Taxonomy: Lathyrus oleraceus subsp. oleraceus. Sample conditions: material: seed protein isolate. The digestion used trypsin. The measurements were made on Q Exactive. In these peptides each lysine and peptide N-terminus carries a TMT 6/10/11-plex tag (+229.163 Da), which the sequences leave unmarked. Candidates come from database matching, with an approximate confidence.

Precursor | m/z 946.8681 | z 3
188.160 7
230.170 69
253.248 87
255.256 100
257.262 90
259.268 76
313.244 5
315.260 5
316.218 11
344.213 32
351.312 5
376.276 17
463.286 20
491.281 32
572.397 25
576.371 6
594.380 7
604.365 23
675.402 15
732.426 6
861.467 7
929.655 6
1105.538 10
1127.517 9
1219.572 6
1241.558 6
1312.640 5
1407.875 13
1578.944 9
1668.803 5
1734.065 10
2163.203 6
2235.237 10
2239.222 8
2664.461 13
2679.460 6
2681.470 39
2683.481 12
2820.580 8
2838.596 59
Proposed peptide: unassigned